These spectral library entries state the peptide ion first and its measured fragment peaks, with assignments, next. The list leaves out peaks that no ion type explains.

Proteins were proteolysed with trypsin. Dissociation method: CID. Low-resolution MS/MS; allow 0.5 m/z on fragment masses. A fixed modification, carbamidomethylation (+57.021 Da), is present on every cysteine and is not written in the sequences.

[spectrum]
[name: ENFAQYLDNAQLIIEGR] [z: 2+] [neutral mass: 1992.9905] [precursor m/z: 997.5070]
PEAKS
361.25 (146) [y3+],
373.27 (68) [b3-H2O+],
444.26 (46) [b4-H2O+],
474.30 (517) [y4+],
475.29 (30) [y4+ isotope],
572.26 (84) [b5-H2O+],
587.39 (286) [y5+],
588.38 (37) [y5+ isotope],
590.23 (61) [b5+],
700.48 (334) [y6+],
701.48 (51) [y6+ isotope],
735.43 (233) [b6-H2O+],
753.45 (125) [b6+],
767.06 (34) [y13++],
828.51 (321) [y7+],
829.59 (38) [y7+ isotope],
848.56 (52) [b7-H2O+],
849.46 (110) [b7-NH3+],
850.53 (45) [b7-NH3+ isotope],
866.53 (160) [b7+],
867.55 (31) [b7+ isotope],
1013.62 (378) [y9+],
1014.55 (88) [y9+ isotope],
1111.69 (48) [y10-NH3+],
1128.64 (999) [y10+],
1129.65 (261) [y10+ isotope],
1148.49 (171) [b10-H2O+],
1224.73 (37) [y11-NH3+],
1241.75 (661) [y11+],
1242.72 (250) [y11+ isotope],
1276.71 (40) [b11-H2O+],
1277.66 (74) [b11-NH3+],
1294.52 (118) [b11+],
1295.66 (39) [b11+ isotope],
1387.84 (36) [y12-NH3+],
1388.85 (28) [y12-NH3+ isotope],
1389.78 (153) [b12-H2O+],
1390.77 (152) [b12-H2O+ isotope],
1404.77 (619) [y12+],
1405.75 (236) [y12+ isotope],
1407.66 (184) [b12+],
1408.73 (54) [b12+ isotope],
1502.72 (75) [b13-H2O+],
1503.78 (218) [b13-NH3+],
1504.84 (54) [b13-NH3+ isotope],
1515.81 (54) [y13-NH3+],
1520.73 (321) [b13+],
1521.74 (116) [b13+ isotope],
1532.85 (193) [y13+],
1533.88 (53) [y13+ isotope],
1603.96 (117) [y14+],
1615.97 (49) [b14-H2O+],
1616.86 (85) [b14-NH3+],
1618.05 (29) [b14-NH3+ isotope],
1633.84 (155) [b14+],
1634.85 (111) [b14+ isotope],
1762.87 (109) [b15+],
1763.84 (92) [b15+ isotope]
Match confidence: almost certain, 99%

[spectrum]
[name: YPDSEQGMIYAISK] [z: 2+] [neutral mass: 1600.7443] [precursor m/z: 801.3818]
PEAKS
234.17 (39) [y2+],
347.31 (79) [y3+],
376.25 (43) [b3+],
418.34 (115) [y4+],
463.25 (55) [b4+],
581.33 (228) [y5+],
582.32 (64) [y5+ isotope],
720.02 (999) [y13++],
882.52 (531) [y8+],
883.54 (192) [y8+ isotope],
890.43 (49) [b8-H2O+],
908.45 (72) [b8+],
992.58 (51) [y9-H2O+],
993.55 (149) [y9-NH3+],
994.50 (43) [y9-NH3+ isotope],
1003.37 (59) [b9-H2O+],
1010.50 (332) [y9+],
1011.61 (112) [y9+ isotope],
1021.43 (264) [b9+],
1022.27 (172) [b9+ isotope],
1139.53 (148) [y10+],
1140.57 (65) [y10+ isotope],
1184.51 (57) [b10+],
1185.44 (43) [b10+ isotope],
1226.62 (205) [y11+],
1255.51 (120) [b11+],
1256.62 (49) [b11+ isotope],
1341.70 (259) [y12+],
1342.62 (123) [y12+ isotope],
1368.59 (127) [b12+],
1369.60 (57) [b12+ isotope]
Match confidence: almost certain, 99%

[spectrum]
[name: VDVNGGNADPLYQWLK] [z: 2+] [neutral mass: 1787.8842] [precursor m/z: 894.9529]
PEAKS
446.39 (123) [y3+],
468.26 (28) [b5-NH3+],
524.25 (22) [b6-H2O+],
525.30 (24) [b6-NH3+],
556.36 (42) [y4-H2O+],
557.32 (80) [y4-NH3+],
574.35 (202) [y4+],
575.35 (56) [y4+ isotope],
628.31 (57) [a7+],
638.29 (21) [b7-H2O+],
639.32 (96) [b7-NH3+],
656.34 (49) [b7+],
657.41 (22) [b7+ isotope],
709.40 (63) [b8-H2O+],
710.32 (131) [b8-NH3+],
711.41 (49) [b8-NH3+ isotope],
727.38 (87) [b8+],
728.47 (33) [b8+ isotope],
737.44 (205) [y5+],
947.58 (999) [y7+],
948.60 (583) [y7+ isotope],
1035.56 (26) [b11-NH3+],
1052.55 (62) [b11+],
1053.61 (22) [b11+ isotope],
1062.56 (539) [y8+],
1063.60 (268) [y8+ isotope],
1133.59 (228) [y9+],
1134.64 (176) [y9+ isotope],
1198.63 (55) [b12-NH3+],
1199.52 (44) [b12-NH3+ isotope],
1215.54 (115) [b12+],
1216.63 (70) [b12+ isotope],
1247.65 (117) [y10+],
1248.75 (74) [y10+ isotope],
1304.73 (75) [y11+],
1305.65 (64) [y11+ isotope],
1326.67 (47) [b13-NH3+],
1327.61 (26) [b13-NH3+ isotope],
1361.70 (136) [y12+],
1362.75 (133) [y12+ isotope],
1475.79 (56) [y13+],
1529.64 (41) [b14+],
1530.73 (28) [b14+ isotope],
1642.82 (53) [b15+],
1643.93 (34) [b15+ isotope]
Match confidence: almost certain, 99%

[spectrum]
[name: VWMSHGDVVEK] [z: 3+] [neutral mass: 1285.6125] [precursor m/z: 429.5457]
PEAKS
286.24 (93) [b2+],
435.94 (32) [y8++],
492.25 (26) [y9-H2O++],
497.41 (66) [b9-H2O++],
501.44 (999) [y9++],
594.50 (606) [y10++],
646.43 (40) [y6+]
Match confidence: almost certain, 99%

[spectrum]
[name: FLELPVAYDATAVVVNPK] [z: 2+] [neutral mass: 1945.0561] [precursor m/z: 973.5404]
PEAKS
358.33 (82) [y3+],
390.27 (151) [b3+],
457.41 (28) [y4+],
475.44 (52) [a4+],
503.43 (131) [b4+],
504.26 (43) [b4+ isotope],
556.41 (121) [y5+],
557.35 (32) [y5+ isotope],
655.45 (79) [y6+],
656.38 (35) [y6+ isotope],
699.55 (41) [b6+],
722.73 (381) [y14++],
726.59 (95) [y7+],
727.61 (33) [y7+ isotope],
770.42 (134) [b7+],
779.19 (205) [y15++],
827.54 (68) [y8+],
898.63 (82) [y9+],
899.59 (59) [y9+ isotope],
1013.57 (253) [y10+],
1014.63 (149) [y10+ isotope],
1048.60 (28) [b9+],
1119.60 (40) [b10+],
1120.66 (29) [b10+ isotope],
1176.66 (373) [y11+],
1177.70 (295) [y11+ isotope],
1220.82 (35) [b11+],
1247.82 (213) [y12+],
1248.74 (208) [y12+ isotope],
1346.69 (88) [y13+],
1347.77 (39) [y13+ isotope],
1390.71 (120) [b13+],
1391.68 (78) [b13+ isotope],
1443.83 (999) [y14+],
1444.88 (897) [y14+ isotope],
1489.78 (46) [b14+],
1490.96 (28) [b14+ isotope],
1556.98 (32) [y15+],
1588.83 (180) [b15+],
1589.79 (125) [b15+ isotope],
1702.81 (67) [b16+],
1703.88 (46) [b16+ isotope]
Match confidence: almost certain, 99%

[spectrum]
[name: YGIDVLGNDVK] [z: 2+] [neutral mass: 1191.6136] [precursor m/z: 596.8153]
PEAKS
221.12 (58) [b2+],
229.19 (28) [y2-NH3+],
246.29 (126) [y2+],
334.31 (56) [b3+],
361.34 (41) [y3+],
431.32 (92) [b4-H2O+],
432.34 (29) [b4-H2O+ isotope],
449.25 (220) [b4+],
450.29 (38) [b4+ isotope],
475.36 (24) [y4+],
514.32 (34) [y5-H2O+],
520.35 (157) [a5+],
628.41 (25) [y6-NH3+],
645.45 (999) [y6+],
646.42 (262) [y6+ isotope],
661.37 (203) [b6+],
662.47 (65) [b6+ isotope],
718.45 (35) [b7+],
744.50 (351) [y7+],
745.48 (96) [y7+ isotope],
859.51 (719) [y8+],
860.51 (217) [y8+ isotope],
930.45 (38) [b9-NH3+],
947.51 (144) [b9+],
948.55 (68) [b9+ isotope],
972.59 (114) [y9+],
973.61 (44) [y9+ isotope],
1029.60 (126) [y10+],
1030.57 (52) [y10+ isotope],
1046.56 (40) [b10+],
1047.53 (25) [b10+ isotope]
Match confidence: almost certain, 99%